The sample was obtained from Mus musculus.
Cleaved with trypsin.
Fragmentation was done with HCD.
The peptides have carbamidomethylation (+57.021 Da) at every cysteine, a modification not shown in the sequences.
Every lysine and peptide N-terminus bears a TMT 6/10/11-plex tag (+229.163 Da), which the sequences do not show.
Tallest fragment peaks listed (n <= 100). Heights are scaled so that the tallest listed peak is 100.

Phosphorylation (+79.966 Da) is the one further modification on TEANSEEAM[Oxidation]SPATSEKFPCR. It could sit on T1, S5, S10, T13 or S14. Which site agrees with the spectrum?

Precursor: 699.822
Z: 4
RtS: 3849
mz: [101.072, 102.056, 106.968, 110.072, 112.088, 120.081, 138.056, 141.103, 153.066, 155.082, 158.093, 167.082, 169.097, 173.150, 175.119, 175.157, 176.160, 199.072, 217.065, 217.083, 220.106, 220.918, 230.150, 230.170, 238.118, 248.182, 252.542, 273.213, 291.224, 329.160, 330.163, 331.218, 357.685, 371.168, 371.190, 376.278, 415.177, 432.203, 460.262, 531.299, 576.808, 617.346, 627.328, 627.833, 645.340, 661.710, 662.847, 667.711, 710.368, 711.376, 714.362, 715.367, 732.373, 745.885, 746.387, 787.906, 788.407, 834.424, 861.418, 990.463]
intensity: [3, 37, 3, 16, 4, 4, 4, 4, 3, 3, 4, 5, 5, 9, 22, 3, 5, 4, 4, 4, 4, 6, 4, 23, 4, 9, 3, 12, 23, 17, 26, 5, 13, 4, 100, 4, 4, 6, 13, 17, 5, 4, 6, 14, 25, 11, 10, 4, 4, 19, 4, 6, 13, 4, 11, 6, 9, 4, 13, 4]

S10 carries the modification: TEANSEEAM[Oxidation]S[Phospho]PATSEKFPCR. The ion evidence from y9++ at 662.847 and y10++ at 711.376 matches a modified S10 and not a modification on T13. y7++ at 576.808, y9++ at 662.847 and y10++ at 711.376: consistent with S10, not with S14. On the basis of b5 at 732.373, b6 at 861.418 and b7 at 990.463, the site that fits is S10, not S5.

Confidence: 99%
What each peak is: 102.056 Imm-E | 112.088 Imm-R-NH3 | 120.081 Imm-F | 158.093 y1-NH3 | 175.119 y1 | 230.170 intact tag | 331.218 b1 | 415.177 y3-NH3 | 432.203 y3 | 460.262 b2 | 531.299 b3 | 576.808 y7++ | 617.346 a4 | 627.328 y8++ | 645.340 b4 | 662.847 y9++ | 711.376 y10++ | 714.362 b5-H2O | 732.373 b5 | 745.885 y11-H3PO4++ | 861.418 b6 | 990.463 b7